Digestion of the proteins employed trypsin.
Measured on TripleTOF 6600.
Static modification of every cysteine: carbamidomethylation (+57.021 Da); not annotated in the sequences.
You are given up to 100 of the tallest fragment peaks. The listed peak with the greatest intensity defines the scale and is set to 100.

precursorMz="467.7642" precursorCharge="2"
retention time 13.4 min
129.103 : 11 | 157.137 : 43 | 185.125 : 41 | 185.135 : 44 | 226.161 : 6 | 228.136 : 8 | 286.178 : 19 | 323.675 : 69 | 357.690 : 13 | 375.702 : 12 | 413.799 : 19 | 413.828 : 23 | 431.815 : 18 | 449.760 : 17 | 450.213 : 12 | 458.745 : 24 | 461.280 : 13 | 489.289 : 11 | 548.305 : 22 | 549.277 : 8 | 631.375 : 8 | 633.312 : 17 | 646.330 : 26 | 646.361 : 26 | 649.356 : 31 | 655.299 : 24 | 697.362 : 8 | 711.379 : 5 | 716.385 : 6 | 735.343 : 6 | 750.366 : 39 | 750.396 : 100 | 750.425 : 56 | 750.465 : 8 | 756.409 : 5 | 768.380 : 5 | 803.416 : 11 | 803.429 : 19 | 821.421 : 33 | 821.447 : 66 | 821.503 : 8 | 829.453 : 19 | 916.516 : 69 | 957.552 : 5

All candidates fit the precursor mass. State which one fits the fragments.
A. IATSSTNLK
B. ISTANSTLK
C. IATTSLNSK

Answer: C, IATTSLNSK.

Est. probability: 0.99
Assignments:
- 129.103: y1-H2O
- 185.125: b2
- 286.178: b3
- 375.702: y7^2
- 461.280: y4
- 548.305: y5
- 649.356: y6
- 750.396: y7
- 803.429: y8-H2O
- 821.447: y8